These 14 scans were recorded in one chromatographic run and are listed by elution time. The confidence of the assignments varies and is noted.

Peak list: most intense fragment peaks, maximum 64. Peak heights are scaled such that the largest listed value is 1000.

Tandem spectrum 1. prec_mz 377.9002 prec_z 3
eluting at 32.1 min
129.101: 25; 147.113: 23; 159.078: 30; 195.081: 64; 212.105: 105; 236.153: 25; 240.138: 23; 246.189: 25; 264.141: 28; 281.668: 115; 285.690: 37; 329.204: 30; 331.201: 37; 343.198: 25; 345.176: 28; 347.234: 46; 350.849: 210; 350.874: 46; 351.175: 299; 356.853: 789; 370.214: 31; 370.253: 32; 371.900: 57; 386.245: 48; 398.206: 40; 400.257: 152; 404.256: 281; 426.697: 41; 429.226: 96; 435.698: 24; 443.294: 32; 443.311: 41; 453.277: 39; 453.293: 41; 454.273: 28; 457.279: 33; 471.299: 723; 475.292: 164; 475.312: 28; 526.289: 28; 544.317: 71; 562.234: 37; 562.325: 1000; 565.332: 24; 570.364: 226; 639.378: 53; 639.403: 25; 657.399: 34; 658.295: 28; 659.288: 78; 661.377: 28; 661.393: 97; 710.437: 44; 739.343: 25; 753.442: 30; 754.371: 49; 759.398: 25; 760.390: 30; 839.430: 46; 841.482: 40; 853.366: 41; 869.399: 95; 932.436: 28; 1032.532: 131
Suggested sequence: KATVAVSAGTVK (confidence 99%)
Peak annotations:
147.113,y1
159.078,int. SA
236.153,b5^2
246.189,y2
281.668,y6^2
285.690,b6^2
329.204,b7^2
331.201,y7^2
347.234,y3
371.900,precursor-18^3
386.245,y4-18
400.257,b4
404.256,y4
453.277,b5-18
454.273,b5-17
457.279,y5-18
471.299,b5
475.292,y5
544.317,y6-18
562.325,y6
570.364,b6
639.378,b7-18
657.399,b7
661.393,y7
710.437,b8-18

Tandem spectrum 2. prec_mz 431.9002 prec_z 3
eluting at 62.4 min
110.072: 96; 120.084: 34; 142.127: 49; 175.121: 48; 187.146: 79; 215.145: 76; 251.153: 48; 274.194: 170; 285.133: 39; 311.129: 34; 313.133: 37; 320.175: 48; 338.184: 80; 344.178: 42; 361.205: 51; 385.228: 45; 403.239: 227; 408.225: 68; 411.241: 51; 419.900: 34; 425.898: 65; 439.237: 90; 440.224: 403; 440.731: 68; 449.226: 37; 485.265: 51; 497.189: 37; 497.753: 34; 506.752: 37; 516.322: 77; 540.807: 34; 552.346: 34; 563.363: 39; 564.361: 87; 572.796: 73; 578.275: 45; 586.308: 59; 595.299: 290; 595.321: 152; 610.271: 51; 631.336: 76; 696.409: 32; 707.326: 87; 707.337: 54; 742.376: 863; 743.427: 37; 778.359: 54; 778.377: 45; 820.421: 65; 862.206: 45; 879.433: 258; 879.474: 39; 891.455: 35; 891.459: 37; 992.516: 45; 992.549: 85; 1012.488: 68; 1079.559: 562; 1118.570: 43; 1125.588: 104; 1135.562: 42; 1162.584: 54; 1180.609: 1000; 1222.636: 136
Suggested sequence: LTSLHFYAWR (confidence 99%)
Peak annotations:
110.072,imm(H)
120.084,imm(F)
175.121,y1
187.146,a2
215.145,b2
251.153,int. LH
320.175,int. SLH-18
338.184,int. SLH
344.178,y2-17
361.205,y2
425.898,precursor-18^3
439.237,int. TSLH
440.224,y6^2
578.275,y4-17
595.299,y4
742.376,y5
879.433,y6
992.516,y7
1079.559,y8
1162.584,y9-18
1180.609,y9

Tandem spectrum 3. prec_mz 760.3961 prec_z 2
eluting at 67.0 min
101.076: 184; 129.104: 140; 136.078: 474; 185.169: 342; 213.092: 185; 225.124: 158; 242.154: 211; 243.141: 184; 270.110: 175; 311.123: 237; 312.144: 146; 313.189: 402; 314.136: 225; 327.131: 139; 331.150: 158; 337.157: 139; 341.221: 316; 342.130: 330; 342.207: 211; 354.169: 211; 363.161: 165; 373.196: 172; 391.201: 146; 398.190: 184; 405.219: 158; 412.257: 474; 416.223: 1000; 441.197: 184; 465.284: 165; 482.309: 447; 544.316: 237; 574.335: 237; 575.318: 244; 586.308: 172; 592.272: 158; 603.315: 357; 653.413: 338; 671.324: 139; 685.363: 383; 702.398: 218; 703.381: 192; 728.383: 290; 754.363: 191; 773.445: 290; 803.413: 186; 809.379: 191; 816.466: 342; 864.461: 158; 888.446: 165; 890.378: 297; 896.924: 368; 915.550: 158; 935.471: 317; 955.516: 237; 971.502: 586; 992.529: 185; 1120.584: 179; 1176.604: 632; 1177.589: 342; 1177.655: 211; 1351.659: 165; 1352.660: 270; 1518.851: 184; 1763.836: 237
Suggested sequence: unknown

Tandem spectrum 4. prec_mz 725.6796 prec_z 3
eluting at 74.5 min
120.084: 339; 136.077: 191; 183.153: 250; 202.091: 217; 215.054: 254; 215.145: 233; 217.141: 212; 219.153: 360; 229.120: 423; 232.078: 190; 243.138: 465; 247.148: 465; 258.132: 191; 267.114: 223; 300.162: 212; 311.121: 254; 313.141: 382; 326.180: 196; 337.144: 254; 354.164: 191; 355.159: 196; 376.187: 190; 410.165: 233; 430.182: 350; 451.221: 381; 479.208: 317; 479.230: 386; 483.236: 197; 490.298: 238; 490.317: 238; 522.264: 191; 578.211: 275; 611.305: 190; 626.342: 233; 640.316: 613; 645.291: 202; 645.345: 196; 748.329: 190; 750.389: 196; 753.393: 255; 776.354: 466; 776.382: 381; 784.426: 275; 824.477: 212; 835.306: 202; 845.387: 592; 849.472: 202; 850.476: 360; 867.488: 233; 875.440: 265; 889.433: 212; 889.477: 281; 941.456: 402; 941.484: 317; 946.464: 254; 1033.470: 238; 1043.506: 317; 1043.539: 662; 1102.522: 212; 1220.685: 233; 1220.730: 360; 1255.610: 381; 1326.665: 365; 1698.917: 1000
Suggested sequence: none found

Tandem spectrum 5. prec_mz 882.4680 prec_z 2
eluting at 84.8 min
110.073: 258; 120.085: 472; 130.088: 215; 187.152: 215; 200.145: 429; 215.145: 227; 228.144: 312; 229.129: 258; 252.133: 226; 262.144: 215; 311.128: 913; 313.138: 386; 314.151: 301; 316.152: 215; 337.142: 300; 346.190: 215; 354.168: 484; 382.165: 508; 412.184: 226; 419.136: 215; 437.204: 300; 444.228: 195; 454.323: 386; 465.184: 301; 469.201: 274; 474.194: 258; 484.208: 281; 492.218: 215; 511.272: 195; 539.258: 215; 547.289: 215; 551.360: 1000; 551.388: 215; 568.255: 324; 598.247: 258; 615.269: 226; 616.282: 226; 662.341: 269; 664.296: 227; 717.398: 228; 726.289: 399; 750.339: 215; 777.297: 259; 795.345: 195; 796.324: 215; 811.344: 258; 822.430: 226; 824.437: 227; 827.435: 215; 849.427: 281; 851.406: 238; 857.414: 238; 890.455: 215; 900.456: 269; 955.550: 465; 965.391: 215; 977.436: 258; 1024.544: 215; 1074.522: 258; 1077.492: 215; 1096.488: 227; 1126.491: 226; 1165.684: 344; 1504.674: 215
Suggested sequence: no reliable match

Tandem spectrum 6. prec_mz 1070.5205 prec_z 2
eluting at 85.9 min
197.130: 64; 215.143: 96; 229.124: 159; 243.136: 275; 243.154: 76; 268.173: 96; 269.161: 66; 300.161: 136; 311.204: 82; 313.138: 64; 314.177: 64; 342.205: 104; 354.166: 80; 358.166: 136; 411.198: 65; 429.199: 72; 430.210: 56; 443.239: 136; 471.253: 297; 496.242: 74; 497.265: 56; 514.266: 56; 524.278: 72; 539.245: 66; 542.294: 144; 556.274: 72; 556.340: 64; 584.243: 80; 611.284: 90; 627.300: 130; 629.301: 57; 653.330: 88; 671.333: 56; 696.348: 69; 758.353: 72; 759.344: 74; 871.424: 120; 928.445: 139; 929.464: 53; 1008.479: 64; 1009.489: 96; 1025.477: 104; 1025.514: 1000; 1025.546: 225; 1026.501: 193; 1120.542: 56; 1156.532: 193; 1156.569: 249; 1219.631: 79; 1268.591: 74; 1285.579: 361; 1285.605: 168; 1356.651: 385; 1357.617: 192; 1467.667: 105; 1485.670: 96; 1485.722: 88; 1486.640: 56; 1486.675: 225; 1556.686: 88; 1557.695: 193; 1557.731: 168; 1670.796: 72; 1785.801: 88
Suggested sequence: none found

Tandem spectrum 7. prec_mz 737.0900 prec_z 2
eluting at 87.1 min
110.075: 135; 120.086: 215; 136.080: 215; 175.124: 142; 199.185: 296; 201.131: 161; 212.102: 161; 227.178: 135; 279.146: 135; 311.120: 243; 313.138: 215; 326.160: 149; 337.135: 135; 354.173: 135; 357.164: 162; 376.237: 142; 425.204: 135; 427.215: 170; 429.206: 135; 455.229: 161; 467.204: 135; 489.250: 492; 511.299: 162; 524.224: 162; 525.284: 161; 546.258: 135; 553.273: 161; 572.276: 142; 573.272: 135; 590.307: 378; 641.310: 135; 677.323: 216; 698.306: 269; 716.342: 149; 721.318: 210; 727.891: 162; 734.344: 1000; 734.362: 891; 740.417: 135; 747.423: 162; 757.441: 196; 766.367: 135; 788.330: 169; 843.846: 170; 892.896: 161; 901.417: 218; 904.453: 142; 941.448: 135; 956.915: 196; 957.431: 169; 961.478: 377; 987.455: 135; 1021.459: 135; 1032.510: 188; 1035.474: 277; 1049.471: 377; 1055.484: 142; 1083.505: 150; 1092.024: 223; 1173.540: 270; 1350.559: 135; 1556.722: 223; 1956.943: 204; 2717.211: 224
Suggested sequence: unidentified

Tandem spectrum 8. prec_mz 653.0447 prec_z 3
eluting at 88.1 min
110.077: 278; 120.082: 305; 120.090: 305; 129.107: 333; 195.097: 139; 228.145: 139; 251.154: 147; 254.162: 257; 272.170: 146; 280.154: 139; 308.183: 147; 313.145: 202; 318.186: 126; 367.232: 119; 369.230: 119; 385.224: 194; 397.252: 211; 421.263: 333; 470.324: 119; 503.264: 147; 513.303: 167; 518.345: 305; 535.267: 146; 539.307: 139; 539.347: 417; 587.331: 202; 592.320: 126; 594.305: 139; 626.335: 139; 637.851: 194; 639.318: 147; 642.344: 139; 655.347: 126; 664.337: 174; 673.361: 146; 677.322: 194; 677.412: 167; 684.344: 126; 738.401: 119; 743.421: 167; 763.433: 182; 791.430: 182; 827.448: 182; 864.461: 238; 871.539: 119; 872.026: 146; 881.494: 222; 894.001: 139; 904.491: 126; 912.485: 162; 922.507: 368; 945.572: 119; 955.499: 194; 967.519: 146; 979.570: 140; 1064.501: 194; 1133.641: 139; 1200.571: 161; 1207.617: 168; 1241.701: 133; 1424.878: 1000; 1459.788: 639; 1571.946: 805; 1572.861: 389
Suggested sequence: GLTLLNATPFWAFRPPR (confidence 85%)
Peak annotations:
120.082,imm(F)
254.162,y2-18
272.170,y2
367.232,b4-18
369.230,y3
587.331,y9^2
637.851,y10^2
673.361,y11^2
743.421,y6
881.494,b9
894.001,y15^2
912.485,y7-17
1459.788,y12
1572.861,y13

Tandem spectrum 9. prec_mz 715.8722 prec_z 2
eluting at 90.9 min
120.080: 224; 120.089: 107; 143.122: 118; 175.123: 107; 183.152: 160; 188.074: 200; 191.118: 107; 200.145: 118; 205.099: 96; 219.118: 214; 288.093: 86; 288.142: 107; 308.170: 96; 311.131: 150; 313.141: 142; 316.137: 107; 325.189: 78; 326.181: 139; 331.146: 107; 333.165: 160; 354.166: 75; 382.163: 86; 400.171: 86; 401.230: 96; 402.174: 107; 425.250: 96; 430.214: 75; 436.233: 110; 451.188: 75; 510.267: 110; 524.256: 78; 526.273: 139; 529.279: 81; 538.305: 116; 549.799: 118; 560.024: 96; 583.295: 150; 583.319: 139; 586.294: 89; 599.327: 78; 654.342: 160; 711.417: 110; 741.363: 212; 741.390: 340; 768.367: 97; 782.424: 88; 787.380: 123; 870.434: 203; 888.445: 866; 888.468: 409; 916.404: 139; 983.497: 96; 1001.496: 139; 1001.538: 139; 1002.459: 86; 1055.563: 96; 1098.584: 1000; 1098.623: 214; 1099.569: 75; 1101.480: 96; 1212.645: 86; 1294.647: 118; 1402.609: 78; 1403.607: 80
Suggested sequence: FANPIFSAFFNR (confidence 99%)
Peak annotations:
120.080,imm(F)
175.123,y1
191.118,a2
219.118,b2
316.137,b3-17
325.189,int. NPI
333.165,b3
430.214,b4
436.233,y3
526.273,b5-17
549.799,y9^2
583.295,y4
654.342,y5
741.363,y6
870.434,y7-18
888.445,y7
1001.538,y8
1098.584,y9
1212.645,y10

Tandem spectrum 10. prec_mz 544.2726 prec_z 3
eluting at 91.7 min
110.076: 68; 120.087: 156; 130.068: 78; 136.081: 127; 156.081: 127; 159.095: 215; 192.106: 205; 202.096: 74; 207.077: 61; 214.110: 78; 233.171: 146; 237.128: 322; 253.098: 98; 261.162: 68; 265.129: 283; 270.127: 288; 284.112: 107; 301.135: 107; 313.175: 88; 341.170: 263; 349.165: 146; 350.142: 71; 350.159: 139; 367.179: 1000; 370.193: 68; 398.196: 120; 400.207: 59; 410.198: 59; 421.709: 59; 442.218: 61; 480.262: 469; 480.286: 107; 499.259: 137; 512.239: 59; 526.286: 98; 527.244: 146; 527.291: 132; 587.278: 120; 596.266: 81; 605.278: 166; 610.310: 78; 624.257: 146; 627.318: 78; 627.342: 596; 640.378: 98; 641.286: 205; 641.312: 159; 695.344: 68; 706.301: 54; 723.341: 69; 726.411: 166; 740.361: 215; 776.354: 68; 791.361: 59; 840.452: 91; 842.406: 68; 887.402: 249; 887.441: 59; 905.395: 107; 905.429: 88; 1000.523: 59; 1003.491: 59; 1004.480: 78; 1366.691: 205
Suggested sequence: YTPGWWNVFLPNH (confidence 98%)
Peak annotations:
156.081,y1
159.095,imm(W)
237.128,a2
253.098,y2-17
270.127,y2
349.165,y3-18
350.142,y3-17
367.179,y3
442.218,int. TPGW
480.262,y4
527.244,int. PGWW
587.278,b5-18
605.278,b5
610.310,y5-17
627.318,y5
726.411,y6
740.361,int. PGWWNV
791.361,b6
840.452,y7
887.402,b7-18
905.395,b7
1004.480,b8
1366.691,y11

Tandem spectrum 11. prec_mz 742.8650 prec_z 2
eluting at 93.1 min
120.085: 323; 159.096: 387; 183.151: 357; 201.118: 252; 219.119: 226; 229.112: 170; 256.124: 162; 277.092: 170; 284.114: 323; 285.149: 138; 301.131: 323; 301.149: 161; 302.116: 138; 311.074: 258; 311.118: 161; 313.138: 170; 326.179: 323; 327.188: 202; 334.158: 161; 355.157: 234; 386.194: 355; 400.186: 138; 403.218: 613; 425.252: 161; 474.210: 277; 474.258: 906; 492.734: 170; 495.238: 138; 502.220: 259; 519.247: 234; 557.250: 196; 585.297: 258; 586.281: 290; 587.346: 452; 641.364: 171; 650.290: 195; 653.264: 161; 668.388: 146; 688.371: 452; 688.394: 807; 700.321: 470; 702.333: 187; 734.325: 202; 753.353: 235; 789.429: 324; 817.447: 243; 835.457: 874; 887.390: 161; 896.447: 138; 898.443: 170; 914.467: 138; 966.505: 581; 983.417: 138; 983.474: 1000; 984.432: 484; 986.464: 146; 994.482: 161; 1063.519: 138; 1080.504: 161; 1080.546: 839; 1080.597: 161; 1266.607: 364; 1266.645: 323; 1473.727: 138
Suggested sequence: AFWNMFTLAPMR (confidence 99%)
Peak annotations:
120.085,imm(F)
159.096,imm(W)
219.119,b2
386.194,y3-17
403.218,y3
474.258,y4
502.220,b4-17
519.247,b4
587.346,y5
650.290,b5
688.394,y6
817.447,y7-18
835.457,y7
966.505,y8
1063.519,y9-17
1080.546,y9
1266.607,y10

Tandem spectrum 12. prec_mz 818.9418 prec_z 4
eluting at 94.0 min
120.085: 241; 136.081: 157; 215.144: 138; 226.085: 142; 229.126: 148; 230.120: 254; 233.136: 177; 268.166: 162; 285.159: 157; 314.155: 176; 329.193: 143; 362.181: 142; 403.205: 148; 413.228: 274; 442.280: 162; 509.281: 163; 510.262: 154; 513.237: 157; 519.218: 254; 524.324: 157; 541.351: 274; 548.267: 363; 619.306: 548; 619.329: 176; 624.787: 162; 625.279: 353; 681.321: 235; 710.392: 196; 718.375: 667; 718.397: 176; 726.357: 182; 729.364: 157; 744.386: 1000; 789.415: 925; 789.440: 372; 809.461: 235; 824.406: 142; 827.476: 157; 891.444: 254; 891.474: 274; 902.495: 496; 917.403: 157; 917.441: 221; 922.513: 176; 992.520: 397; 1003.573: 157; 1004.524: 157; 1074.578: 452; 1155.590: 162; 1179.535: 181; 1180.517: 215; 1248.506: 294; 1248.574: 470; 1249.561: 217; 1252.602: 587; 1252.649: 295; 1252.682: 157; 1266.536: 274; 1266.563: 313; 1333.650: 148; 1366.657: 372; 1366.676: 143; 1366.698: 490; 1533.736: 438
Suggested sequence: LVTQVQASILDNVLNQAVNPYTFPSFHTR (confidence 90%)
Peak annotations:
285.159,int. AVN
413.228,y3
726.357,y6-18
744.386,y6
809.461,b8-18
824.406,y14-17^2
827.476,b8
891.444,y7
1252.602,y10
1366.657,y11
1366.698,y24^2

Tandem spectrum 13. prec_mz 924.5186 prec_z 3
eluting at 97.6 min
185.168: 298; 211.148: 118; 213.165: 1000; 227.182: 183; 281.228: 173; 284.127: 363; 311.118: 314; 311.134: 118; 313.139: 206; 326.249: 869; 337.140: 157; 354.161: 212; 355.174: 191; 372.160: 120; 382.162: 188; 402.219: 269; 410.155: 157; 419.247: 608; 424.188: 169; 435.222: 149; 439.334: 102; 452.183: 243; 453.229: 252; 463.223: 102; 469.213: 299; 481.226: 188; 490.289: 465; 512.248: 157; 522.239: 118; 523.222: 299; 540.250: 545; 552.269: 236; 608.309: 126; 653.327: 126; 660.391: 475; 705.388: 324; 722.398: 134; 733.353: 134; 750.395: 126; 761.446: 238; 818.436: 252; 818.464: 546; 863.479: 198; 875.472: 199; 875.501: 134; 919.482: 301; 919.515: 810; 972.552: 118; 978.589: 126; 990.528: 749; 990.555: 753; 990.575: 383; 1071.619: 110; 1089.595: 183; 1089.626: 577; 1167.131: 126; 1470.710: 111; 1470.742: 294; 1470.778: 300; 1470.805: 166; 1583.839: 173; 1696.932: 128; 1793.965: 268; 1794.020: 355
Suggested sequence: unidentified

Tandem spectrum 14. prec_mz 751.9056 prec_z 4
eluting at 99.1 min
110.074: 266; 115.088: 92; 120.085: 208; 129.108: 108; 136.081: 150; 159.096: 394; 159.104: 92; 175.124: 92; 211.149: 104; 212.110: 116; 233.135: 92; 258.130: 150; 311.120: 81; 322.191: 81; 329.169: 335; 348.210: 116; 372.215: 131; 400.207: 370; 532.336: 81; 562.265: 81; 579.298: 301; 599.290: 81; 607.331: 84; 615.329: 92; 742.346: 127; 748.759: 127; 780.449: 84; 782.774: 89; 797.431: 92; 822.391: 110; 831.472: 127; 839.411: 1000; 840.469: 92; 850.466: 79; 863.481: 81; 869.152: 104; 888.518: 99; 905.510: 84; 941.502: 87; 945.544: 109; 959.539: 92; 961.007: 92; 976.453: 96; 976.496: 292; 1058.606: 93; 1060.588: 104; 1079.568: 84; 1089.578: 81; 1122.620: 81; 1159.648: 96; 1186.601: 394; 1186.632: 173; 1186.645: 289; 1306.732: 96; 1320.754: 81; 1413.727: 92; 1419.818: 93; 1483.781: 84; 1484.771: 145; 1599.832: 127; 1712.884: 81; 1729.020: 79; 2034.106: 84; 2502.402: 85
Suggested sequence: AAWAIFTPLLHAIDAGAVPLHPYPYGSR (confidence 90%)
Peak annotations:
110.074,imm(H)
115.088,a2
322.191,int. LHA
400.207,b4
562.265,y5-17
579.298,y5
742.346,y6
822.391,y7-17
839.411,y7
869.152,y24^3
961.007,y18^2
976.453,y8
1122.620,y21^2
1186.601,y10
1413.727,y13
1484.771,y14
1712.884,y16
2034.106,y19

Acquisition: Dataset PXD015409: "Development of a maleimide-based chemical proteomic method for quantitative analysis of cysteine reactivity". The sample derives from Chlamydomonas reinhardtii. Cells lysed and labelled with N-propargylmaleimide, click-conjugated to DADPS biotin-azide, streptavidin enriched, on-resin trypsin digestion, acid-cleaved elution, SPE desalted; nanoACQUITY UPLC with TripleTOF 5600 analysis. Sample conditions: strain: CC-2895 6145c mt-; genotype: wild type; material: cells; medium: Tris-acetate-phosphate (TAP); time: mid-log phase; treatment: N-propargylmaleimide labelling. For digestion, trypsin was used. Spectra were acquired on TripleTOF 5600.